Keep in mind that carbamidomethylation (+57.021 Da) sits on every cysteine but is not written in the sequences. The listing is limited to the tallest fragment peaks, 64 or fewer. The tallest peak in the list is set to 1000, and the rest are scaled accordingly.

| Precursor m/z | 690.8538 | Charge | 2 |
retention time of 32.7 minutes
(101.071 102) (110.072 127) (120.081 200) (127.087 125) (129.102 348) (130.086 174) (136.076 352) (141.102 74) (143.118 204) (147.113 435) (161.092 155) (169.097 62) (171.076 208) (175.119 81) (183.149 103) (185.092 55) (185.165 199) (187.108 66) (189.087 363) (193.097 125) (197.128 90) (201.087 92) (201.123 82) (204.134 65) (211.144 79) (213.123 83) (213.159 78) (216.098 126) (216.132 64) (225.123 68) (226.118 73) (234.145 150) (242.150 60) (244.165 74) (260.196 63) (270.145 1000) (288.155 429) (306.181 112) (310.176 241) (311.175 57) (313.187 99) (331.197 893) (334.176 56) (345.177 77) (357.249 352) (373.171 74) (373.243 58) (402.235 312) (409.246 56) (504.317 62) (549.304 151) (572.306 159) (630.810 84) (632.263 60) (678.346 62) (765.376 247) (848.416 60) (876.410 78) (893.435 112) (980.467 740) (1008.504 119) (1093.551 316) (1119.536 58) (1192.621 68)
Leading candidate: TSVISQSEFAPSK (very high, 99%)
PTMs: none
Chemical formula: C60H97N15O22
Error: -0.2 ppm
Matched intensity: 68%
Species: Mus musculus
Order not fixed by the main ion series: T1-S2
Fragment matches:
(101.071 102) [imm Q] (110.072 127) [?] (120.081 200) [imm F] (127.087 125) [?] (129.102 348) [y1-H2O] (130.086 174) [y1-NH3] (136.076 352) [?] (141.102 74) [internal AP-CO] (143.118 204) [?] (147.113 435) [y1] (161.092 155) [a2] (169.097 62) [internal AP] (171.076 208) [b2-H2O] (175.119 81) [?] (183.149 103) [?] (185.092 55) [internal PS] (185.165 199) [internal VI-CO] (187.108 66) [internal SV] (189.087 363) [b2] (193.097 125) [?] (197.128 90) [?] (201.087 92) [?] (201.123 82) [internal IS] (204.134 65) [?] (211.144 79) [?] (213.123 83) [?] (213.159 78) [internal VI] (216.098 126) [internal SQ] (216.132 64) [y2-H2O] (225.123 68) [?] (226.118 73) [?] (234.145 150) [y2] (242.150 60) [?] (244.165 74) [?] (260.196 63) [?] (270.145 1000) [b3-H2O] (288.155 429) [b3] (306.181 112) [?] (310.176 241) [?] (311.175 57) [?] (313.187 99) [y3-H2O] (331.197 893) [y3] (334.176 56) [?] (345.177 77) [?] (357.249 352) [?] (373.171 74) [?] (373.243 58) [?] (402.235 312) [y4] (409.246 56) [?] (504.317 62) [?] (549.304 151) [y5] (572.306 159) [?] (630.810 84) [?] (632.263 60) [?] (678.346 62) [y6] (765.376 247) [y7] (848.416 60) [?] (876.410 78) [y8-NH3] (893.435 112) [y8] (980.467 740) [y9] (1008.504 119) [?] (1093.551 316) [y10] (1119.536 58) [?] (1192.621 68) [y11]

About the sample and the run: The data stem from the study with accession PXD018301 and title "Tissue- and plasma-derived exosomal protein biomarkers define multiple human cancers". Species in the dataset: Homo sapiens and Mus musculus. Conditions of this sample: strain: 4T1 (breast cancer cell line); material: exosomes from cell culture supernatant; extract: sequential ultracentrifugation, tryptic digest. Peptides were produced with trypsin as the protease. How were the ions fragmented? By HCD.